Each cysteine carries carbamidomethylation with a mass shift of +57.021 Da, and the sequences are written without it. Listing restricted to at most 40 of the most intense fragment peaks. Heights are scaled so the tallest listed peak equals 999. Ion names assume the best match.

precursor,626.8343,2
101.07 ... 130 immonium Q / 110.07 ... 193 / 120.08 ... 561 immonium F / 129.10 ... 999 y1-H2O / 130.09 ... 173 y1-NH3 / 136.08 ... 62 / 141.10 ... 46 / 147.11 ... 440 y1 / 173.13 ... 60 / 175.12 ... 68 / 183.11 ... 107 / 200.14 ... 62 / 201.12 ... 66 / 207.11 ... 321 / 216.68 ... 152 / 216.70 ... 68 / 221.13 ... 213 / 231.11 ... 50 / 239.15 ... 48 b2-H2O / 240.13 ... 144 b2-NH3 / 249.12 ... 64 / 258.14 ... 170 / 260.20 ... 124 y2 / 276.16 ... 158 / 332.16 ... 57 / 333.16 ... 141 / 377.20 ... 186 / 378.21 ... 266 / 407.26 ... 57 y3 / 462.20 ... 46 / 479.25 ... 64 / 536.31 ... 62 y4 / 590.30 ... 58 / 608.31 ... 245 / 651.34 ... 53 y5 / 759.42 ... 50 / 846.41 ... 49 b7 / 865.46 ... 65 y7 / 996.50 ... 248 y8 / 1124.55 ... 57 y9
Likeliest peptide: KQMTLDEFLK, high
Theoretical neutral mass: 1251.6533 Da
Share of listed intensity explained: 52%
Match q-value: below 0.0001
From protein: Carbamoyl phosphate synthase small chain (carA, Q8DUP4)
Location: 93-102
Organism: Streptococcus mutans
Order not shown by the fragments: T4-L5

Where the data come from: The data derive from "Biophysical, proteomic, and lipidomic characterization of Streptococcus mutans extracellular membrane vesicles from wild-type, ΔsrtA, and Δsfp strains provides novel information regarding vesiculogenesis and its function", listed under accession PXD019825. The sample was prepared from Streptococcus mutans serotype C. Sample conditions: material: cytoplasmic membrane; medium: Terleckyj defined medium; genotype: srtA deletion. enzyme=trypsin. The mass spectrometer was Q Exactive HF.